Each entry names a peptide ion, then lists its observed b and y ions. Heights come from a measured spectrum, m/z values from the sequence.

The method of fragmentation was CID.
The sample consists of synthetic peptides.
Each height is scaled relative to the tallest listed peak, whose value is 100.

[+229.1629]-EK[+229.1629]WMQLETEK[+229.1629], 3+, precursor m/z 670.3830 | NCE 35
488.779 5 y6(2+)
505.318 22 y2
606.366 100 y3
637.870 18 b6(2+)
702.391 80 b7(2+)
716.471 10 b2
735.409 100 y4
752.915 30 b8(2+)
817.437 25 b9(2+)
848.493 83 y5
902.550 15 b3
976.551 27 y6
1033.590 20 b4
1107.592 18 y7
1161.649 12 b5
1274.733 5 b6
1293.671 10 y8
1403.776 5 b7

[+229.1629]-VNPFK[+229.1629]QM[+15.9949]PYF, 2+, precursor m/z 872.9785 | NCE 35
329.150 20 y2
426.202 11 y3
443.282 34 b2
522.834 10 b5(2+)
540.334 4 b3
573.238 12 y4
586.863 70 b6(2+)
603.315 2 y7(2+)
651.841 10 y8(2+)
660.381 100 b7(2+)
687.403 10 b4
701.296 2 y5
708.907 11 b8(2+)
790.439 73 b9(2+)
1044.661 18 b5
1058.554 8 y6
1172.719 24 b6
1205.623 3 y7
1302.675 24 y8
1319.755 19 b7
1416.718 22 y9

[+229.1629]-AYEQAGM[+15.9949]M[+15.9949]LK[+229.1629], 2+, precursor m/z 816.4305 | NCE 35
301.207 33 b1
376.276 67 y1
464.271 33 b2
489.360 17 y2
593.313 100 b3
721.372 67 b4
792.409 67 b5
840.452 17 y5
849.430 33 b6
911.489 33 y6
1039.548 33 y7
1256.585 33 b9

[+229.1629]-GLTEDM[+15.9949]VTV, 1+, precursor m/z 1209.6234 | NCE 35
400.276 5 b2
501.323 6 b3
630.366 17 b4
745.393 100 b5
892.428 26 b6
991.497 51 b7
1092.544 30 b8

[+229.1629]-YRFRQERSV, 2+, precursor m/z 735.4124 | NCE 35
361.219 21 y3
393.234 2 b1
490.262 3 y4
490.785 6 b5(2+)
539.299 12 y8(2+)
549.335 9 b2
555.306 14 b6(2+)
618.321 20 y5
633.357 100 b7(2+)
676.873 59 b8(2+)
696.403 23 b3
774.422 3 y6
852.504 6 b4
921.490 8 y7
980.563 12 b5
1109.605 18 b6

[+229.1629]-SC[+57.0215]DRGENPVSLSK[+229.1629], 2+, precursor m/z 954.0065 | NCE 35
317.202 2 b1
376.276 14 y1
463.308 25 y2
477.233 3 b2
524.738 1 b7(2+)
573.264 1 b8(2+)
576.392 13 y3
592.260 38 b3
622.798 3 b9(2+)
658.380 100 y10(2+)
663.424 33 y4
666.314 5 b10(2+)
715.894 2 y11(2+)
722.856 5 b11(2+)
748.361 11 b4
762.492 3 y5
766.372 7 b12(2+)
795.909 5 y12(2+)
805.382 4 b5
859.545 46 y6
934.425 35 b6
973.588 33 y7
1048.468 30 b7
1102.631 3 y8
1145.521 2 b8
1159.652 21 y9
1244.589 21 b9
1315.753 36 y10
1331.621 8 b10
1430.780 3 y11
1444.705 16 b11
1531.737 13 b12
1590.811 2 y12

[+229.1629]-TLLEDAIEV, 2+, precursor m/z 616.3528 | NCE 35
247.129 21 y2
360.213 5 y3
546.277 3 y5
557.386 18 b3
686.429 5 b4
801.456 3 b5
872.493 34 b6
985.577 100 b7
1114.619 5 b8

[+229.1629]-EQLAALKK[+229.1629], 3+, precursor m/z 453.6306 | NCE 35
188.642 3 y1(2+)
344.750 5 y4(2+)
359.213 2 b1
376.276 100 y1
436.810 10 y6(2+)
487.271 25 b2
492.308 40 b7(2+)
500.839 8 y7(2+)
504.371 8 y2
617.455 13 y3
742.430 5 b5
855.514 5 b6
983.609 5 b7

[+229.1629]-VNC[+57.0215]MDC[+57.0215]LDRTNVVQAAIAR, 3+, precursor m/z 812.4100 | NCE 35
329.239 4 b1
430.277 2 y4
443.282 4 b2
501.314 4 y5
599.854 32 y11(2+)
603.312 6 b3
629.373 8 y6
657.368 6 y12(2+)
697.315 8 b9(2+)
713.910 10 y13(2+)
728.441 10 y7
734.353 12 b4
747.839 8 b10(2+)
793.925 100 y14(2+)
804.860 2 b11(2+)
827.510 4 y8
849.380 42 b5
851.439 6 y15(2+)
854.394 14 b12(2+)
903.929 6 b13(2+)
916.959 2 y16(2+)
941.553 14 y9
967.958 6 b14(2+)
996.974 8 y17(2+)
1003.476 12 b15(2+)
1009.410 6 b6
1038.995 28 b16(2+)
1042.600 10 y10
1053.996 22 y18(2+)
1095.537 12 b17(2+)
1122.494 8 b7
1131.056 12 b18(2+)
1198.702 2 y11
1237.521 14 b8

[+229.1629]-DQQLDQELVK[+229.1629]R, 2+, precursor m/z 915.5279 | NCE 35
345.197 11 b1
473.256 3 b2
501.319 16 y6(2+)
532.377 5 y2
558.832 1 y7(2+)
601.314 12 b3
615.374 2 y8(2+)
631.445 6 y3
679.404 1 y9(2+)
714.398 10 b4
743.433 65 y10(2+)
744.529 19 y4
828.472 25 b10(2+)
829.425 100 b5
873.572 5 y5
957.484 6 b6
1001.630 60 y6
1086.526 14 b7
1116.657 13 y7
1199.611 7 b8
1229.741 10 y8
1298.679 5 b9
1357.800 4 y9
1485.859 7 y10
1655.937 10 b10

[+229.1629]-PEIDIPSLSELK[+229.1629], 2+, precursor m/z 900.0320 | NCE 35
376.276 11 y1
456.266 15 b2
489.360 10 y2
569.350 6 b3
618.402 3 y3
684.377 100 b4
705.434 11 y4
797.461 40 b5
818.518 3 y5
981.545 3 b7
1002.603 69 y7
1094.630 4 b8
1115.687 49 y8
1181.661 2 b9
1230.714 14 y9
1310.704 7 b10
1343.798 9 y10
1423.788 4 b11